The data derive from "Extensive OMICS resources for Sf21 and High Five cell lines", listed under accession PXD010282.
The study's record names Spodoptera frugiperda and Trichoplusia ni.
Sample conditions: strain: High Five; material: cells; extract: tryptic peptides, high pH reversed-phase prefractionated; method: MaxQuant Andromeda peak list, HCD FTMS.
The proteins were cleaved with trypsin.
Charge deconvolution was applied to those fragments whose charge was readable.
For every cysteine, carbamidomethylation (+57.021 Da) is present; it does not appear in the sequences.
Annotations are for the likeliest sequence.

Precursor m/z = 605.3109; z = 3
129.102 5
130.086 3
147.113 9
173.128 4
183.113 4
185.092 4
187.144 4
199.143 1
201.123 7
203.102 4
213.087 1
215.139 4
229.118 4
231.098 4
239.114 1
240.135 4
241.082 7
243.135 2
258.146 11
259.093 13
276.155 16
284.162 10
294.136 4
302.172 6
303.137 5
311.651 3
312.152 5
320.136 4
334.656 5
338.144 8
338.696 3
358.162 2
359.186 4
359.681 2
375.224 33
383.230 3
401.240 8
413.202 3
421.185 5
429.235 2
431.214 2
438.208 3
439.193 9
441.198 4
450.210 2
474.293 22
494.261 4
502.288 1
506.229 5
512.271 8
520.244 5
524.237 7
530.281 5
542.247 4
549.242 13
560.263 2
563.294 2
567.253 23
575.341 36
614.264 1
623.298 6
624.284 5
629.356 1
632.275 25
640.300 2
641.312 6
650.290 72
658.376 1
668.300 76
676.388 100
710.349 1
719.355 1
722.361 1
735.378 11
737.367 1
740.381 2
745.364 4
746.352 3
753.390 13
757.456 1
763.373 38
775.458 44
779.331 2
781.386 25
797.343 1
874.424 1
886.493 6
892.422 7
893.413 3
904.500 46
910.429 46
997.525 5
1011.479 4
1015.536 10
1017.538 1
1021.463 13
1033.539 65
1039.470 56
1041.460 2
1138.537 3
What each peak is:
129.10 → y1-H2O
130.09 → y1-NH3
147.11 → y1
173.13 → int VT-CO
183.11 → int VT-H2O
185.09 → int TT-H2O
187.14 → int TI-CO
199.14 → int VV
201.12 → int VT
203.10 → int TT
215.14 → int TI
229.12 → int EV
231.10 → int EE-CO
239.11 → int HT
241.08 → int EE-H2O
243.14 → int IE
258.15 → y2-H2O
259.09 → int EE
276.16 → y2
284.16 → int VTT-H2O
302.17 → int VTT
320.14 → b3-H2O
334.66 → b6²⁺
338.14 → b3
338.70 → y6²⁺
358.16 → int EEV
375.22 → y3
401.24 → int VTTV
421.19 → b4-H2O
429.24 → int TVVE
431.21 → int EVTT
438.21 → int AHTQ
439.19 → b4
474.29 → y4
549.24 → b5-H2O
567.25 → b5
575.34 → y5
650.29 → b6-H2O
658.38 → y6-H2O
668.30 → b6
676.39 → y6
753.39 → a7
763.37 → b7-H2O
775.46 → y7
781.39 → b7
886.49 → y8-H2O
892.42 → b8-H2O
904.50 → y8
910.43 → b8
1011.48 → a9
1015.54 → y9-H2O
1021.46 → b9-H2O
1033.54 → y9
1039.47 → b9
1138.54 → b10
Best match: EAHTQTIEEVTTVVEK
Confidence in the match: 99%
Alternative assignments: -
Chemical formula: C77H128N20O30
Calculated mass: 1812.9105 Da
Explained intensity: 84%
From protein: Nesprin-1-like isoform X1 (LOC113497210, A0A7E5VVT2)
Species: Trichoplusia ni
Order taken from the database: E1-H3